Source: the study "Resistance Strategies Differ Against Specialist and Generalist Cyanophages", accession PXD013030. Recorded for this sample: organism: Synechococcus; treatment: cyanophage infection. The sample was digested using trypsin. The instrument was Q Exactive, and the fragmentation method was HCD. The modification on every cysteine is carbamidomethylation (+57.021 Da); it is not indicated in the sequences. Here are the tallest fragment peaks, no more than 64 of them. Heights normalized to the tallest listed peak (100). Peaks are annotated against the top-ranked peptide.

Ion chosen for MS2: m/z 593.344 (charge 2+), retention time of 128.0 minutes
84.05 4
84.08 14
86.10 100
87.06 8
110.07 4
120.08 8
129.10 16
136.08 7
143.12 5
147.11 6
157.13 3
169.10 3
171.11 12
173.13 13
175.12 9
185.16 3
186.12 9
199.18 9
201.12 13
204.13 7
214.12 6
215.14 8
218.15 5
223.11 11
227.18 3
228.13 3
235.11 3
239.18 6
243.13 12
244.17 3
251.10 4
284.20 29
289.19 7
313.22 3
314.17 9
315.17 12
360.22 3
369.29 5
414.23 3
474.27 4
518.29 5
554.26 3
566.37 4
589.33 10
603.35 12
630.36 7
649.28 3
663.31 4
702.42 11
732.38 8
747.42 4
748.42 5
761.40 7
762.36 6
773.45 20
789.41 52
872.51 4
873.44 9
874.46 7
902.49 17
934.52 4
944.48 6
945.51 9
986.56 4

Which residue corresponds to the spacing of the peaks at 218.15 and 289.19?
The difference is 71.04, which corresponds to alanine (A), residue mass 71.04.

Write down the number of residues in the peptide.
Its length is 13 residues.

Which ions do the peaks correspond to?
147.11: y1
218.15: y2
289.19: y3
603.35: y7
732.38: y8
789.41: y9
902.49: y10
171.11: b2
284.20: b3
129.10: y1-18
201.12: y2-17
143.12: a2
199.18: internal LI-28
227.18: internal LI
228.13: internal GVA
315.17: internal GTGV
84.05: imm(E-18)
84.08: imm(K-17)
86.10: imm(L/I)

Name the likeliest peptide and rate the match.
LGLIGEGTGVAAK
Conf.: 0.99

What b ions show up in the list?
b2 and b3.

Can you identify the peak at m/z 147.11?
Peak at m/z 147.11, assigned y1: the last residue (K), charge 1+.

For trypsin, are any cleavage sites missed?
The peptide contains none.